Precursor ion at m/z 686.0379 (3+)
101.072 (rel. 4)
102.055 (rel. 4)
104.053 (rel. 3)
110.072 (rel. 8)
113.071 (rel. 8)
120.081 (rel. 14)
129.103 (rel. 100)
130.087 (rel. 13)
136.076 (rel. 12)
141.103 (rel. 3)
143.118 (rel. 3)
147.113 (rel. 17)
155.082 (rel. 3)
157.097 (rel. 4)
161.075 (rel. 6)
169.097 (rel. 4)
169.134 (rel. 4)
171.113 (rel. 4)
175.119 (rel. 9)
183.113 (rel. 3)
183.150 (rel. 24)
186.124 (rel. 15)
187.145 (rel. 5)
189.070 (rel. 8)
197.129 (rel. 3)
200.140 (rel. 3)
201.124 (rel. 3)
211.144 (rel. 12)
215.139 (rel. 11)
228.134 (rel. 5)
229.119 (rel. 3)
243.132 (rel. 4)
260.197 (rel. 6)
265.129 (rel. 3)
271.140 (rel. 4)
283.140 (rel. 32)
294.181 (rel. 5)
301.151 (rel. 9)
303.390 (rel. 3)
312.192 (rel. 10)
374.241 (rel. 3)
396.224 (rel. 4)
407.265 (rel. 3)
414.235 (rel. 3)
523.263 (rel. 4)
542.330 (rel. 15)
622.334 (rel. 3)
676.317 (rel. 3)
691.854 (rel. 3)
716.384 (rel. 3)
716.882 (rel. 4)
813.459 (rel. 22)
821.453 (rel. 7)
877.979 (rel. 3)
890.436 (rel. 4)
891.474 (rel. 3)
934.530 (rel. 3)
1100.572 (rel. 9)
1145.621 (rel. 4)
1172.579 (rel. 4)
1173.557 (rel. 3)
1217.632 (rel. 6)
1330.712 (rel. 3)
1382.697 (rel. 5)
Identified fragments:
- y1, 175.119
- y5, 523.263
- y6, 622.334
- y11, 1145.621
- y15++, 813.459
- y16++, 877.979
- y17++, 934.530
- b2, 189.070
- a2, 161.075
- immonium Q, 101.072
- immonium E, 102.055
- immonium M, 104.053
- immonium Y, 136.076
Putative peptide: GMLEPVQRPDVVLVGAGYR (0.90)
PTMs: none
Chemical formula: C91H150N26O26S
Precursor error: -0.8 ppm
Matched intensity: 16%
Bonds covered: 7 of 18
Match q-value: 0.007
Protein: Heparan sulfate proteoglycan 2 (HSPG2, A0ABI8AJX6)
Position in protein: 642-660
Species: Felis catus
Neutral mass: 2055.092 Da

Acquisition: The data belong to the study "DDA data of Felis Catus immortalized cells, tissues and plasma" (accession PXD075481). The sample was prepared from Felis catus. Recorded for this sample: material: brain tissue; health: healthy. Proteolysis was carried out with trypsin. Mass spectrometer: Q Exactive HF. Fragmentation method: HCD.